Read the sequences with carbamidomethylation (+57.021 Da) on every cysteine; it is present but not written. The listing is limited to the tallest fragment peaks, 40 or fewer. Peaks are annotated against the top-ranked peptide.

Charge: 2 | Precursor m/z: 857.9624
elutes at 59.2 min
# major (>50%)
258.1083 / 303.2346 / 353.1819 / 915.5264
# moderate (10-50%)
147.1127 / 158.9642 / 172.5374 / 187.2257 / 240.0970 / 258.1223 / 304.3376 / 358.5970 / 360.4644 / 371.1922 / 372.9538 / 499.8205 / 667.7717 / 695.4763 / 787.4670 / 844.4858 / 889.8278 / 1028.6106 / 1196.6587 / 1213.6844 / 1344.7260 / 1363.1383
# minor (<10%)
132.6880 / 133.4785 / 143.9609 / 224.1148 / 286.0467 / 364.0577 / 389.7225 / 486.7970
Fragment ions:
- 915.5264: y10
- 258.1083: b2
- 353.1819: b3-18
- 1213.6844: y13
- 1028.6106: y11
- 844.4858: y9
- 371.1922: b3
- 1344.7260: y14
- 240.0970: b2-18
- 787.4670: y8
- 147.1127: y1
- 1196.6587: y13-17
Rank 1: EQLMGQIAGGINALATK
Confidence: high, 99%
Mods: none
Formula: C73H127N21O24S
Theoretical neutral mass: 1713.9084 Da
Explained intensity: 59%
Protein: Large ribosomal subunit protein uL10 (rplJ, P23350)
Residues: 134-150
Precursor neutral mass: 1713.910 Da

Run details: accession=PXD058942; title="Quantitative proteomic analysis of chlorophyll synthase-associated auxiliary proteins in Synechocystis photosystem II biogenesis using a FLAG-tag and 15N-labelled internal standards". The sample derives from Synechocystis sp. PCC 6803. The sample: strain: FLAG-ChlG/ΔchlG/ΔhliC; genotype: FLAG-tagged ChlG, chlG deletion, hliC knockout; material: thylakoid membranes; treatment: high light (300 µmol photons m-2 s-1); time: 2 h high light; medium: BG11; extract: anti-FLAG pulldown of FLAG-ChlG complexes. The proteins were cleaved with trypsin. What were the spectra measured on? Q Exactive HF.